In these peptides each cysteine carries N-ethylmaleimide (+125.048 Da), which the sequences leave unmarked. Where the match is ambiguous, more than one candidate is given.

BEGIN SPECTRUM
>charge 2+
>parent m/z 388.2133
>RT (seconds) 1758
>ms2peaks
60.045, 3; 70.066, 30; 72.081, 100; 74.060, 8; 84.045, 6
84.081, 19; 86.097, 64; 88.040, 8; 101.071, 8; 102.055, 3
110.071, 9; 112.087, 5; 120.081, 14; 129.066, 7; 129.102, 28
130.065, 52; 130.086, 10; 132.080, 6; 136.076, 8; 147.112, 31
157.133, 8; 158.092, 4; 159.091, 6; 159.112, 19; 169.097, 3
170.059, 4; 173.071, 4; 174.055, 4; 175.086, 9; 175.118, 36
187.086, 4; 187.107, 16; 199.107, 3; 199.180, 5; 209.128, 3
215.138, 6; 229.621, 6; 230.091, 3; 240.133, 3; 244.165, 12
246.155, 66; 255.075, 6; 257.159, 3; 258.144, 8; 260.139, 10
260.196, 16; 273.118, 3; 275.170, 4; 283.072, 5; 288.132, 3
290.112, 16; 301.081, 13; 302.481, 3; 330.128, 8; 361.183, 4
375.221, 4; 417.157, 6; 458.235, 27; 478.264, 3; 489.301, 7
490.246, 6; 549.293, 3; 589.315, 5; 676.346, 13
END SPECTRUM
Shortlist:
1. VSVDDLK: 99%
Elemental formula: C33H58N8O13
Theoretical neutral mass: 774.4123 Da
Intensity explained: 44%
From protein: Laminin subunit alpha-4 (Lama4, F1LTF8)
Position in protein: 843-849
Precursor neutral mass: 774.412 Da
Order not fixed by the main ion series: none
Annotation: 72.081 (immonium V); 86.097 (immonium L/I); 147.112 (y1); 129.102 (y1-H2O); 159.112 (a2); 84.081 (immonium K-NH3); 187.107 (b2); 260.196 (y2); 676.346 (y6); 130.086 (y1-NH3); 88.040 (immonium D); 330.128 (internal-VDD); 490.246 (y4); 417.157 (internal-SVDD); 589.315 (y5); 375.221 (y3); 169.097 (b2-H2O); 60.045 (immonium S)

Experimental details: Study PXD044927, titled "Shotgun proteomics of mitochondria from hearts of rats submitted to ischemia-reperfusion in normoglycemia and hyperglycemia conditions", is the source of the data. Sample origin: Rattus norvegicus. Sample details: material: cardiac mitochondria; treatment: ex vivo ischemia-reperfusion; medium: hyperglycemic Krebs-Henseleit buffer. The proteins were cleaved with trypsin. MS/MS acquired on Q Exactive HF.